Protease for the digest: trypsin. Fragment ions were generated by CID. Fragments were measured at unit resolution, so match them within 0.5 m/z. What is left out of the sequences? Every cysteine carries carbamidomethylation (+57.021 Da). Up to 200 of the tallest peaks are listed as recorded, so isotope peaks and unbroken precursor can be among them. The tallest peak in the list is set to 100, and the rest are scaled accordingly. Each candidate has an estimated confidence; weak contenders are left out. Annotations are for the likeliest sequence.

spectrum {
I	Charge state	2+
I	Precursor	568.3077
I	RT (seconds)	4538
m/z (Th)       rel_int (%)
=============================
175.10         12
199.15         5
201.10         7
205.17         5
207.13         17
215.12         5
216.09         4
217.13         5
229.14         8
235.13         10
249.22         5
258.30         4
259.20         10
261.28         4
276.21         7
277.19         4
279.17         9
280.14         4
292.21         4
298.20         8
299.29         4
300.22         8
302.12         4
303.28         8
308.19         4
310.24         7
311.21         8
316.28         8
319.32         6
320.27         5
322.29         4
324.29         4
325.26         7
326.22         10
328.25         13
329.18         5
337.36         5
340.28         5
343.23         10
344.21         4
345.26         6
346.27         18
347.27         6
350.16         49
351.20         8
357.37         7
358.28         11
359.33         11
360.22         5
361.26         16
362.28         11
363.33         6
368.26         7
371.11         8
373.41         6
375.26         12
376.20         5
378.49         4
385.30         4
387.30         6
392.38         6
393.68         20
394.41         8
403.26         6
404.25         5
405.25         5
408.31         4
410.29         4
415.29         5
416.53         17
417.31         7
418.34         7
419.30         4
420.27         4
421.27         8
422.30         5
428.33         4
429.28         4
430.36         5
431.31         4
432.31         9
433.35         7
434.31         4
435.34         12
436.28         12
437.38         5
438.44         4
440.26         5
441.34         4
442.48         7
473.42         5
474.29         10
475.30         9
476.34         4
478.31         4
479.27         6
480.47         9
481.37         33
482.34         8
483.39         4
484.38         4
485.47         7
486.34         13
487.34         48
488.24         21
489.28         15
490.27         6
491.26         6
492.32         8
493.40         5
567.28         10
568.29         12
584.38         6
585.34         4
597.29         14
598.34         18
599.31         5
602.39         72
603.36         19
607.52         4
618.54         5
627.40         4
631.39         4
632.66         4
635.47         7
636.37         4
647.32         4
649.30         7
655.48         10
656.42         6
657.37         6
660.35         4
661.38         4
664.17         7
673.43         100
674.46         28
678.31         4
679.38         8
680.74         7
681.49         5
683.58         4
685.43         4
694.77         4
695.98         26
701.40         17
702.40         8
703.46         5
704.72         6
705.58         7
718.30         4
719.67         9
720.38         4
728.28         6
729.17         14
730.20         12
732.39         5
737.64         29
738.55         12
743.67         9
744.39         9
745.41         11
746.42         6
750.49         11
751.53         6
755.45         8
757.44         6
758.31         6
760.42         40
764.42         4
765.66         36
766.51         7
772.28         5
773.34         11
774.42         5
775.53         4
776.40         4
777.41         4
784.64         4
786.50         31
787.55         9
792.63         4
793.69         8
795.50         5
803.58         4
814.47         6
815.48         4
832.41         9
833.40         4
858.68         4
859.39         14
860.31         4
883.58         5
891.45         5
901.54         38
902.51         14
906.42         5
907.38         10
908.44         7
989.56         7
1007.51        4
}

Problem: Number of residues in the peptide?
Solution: Length: 10 residues.

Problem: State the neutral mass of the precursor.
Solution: 1134.601 Da, where the mass equals 2 times (m/z − 1.00728).

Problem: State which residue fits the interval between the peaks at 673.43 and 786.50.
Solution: Gap 113.07: leucine or isoleucine (L/I), residue mass 113.08.

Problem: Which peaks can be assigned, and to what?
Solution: y2 +RK (303.28), y4 +AI (487.34), y5 +D (602.39), y6 +A (673.43), y7 +L (786.50), y8 +D (901.54), b2 +AY (235.13), b3 +D (350.16), b6 +LAD (649.30), b7 +A (720.38), b9 +IR (989.56), y5-18 (584.38), b2-18 (217.13), a2 (207.13), a4 (435.34), b3 isotope (351.20), y4 isotope (488.24), y5 isotope (603.36), y6 isotope (674.46), y7 isotope (787.55), y8 isotope (902.51)

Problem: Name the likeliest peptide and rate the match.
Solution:
#1 AYDLADAIRK 99%